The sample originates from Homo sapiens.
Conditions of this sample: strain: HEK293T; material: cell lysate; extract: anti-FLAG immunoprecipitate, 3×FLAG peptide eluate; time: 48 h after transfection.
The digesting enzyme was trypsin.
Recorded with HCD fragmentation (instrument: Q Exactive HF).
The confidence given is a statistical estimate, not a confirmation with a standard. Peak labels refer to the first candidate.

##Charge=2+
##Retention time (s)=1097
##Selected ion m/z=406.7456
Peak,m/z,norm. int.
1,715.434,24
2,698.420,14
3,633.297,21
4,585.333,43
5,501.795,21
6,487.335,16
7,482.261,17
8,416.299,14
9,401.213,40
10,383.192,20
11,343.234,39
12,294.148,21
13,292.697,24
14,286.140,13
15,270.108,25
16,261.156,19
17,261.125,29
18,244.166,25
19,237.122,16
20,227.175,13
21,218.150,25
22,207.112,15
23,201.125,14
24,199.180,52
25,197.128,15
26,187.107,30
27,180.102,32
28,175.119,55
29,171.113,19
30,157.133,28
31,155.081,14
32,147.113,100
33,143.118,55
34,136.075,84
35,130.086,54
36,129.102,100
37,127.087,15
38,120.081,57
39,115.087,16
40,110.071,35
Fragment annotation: 127.087 a2, 129.102 y1-H2O, 130.086 y1-NH3, 147.113 y1, 155.081 b2, 201.125 y2-NH3, 218.150 y2, 270.108 b3, 286.140 int GDI, 383.192 b4, 482.261 b5, 715.434 y7
Rank 1: PGDIVLAK
How sure: secure, 99%
Modifications: none
Formula: C37H65N9O11
Precursor mass error: -4.6 ppm
Share of listed intensity explained: 33%
Protein match: Exosome complex component CSL4 (EXOSC1, Q9Y3B2)
Residues: 124-131
Observed mass: 811.477 Da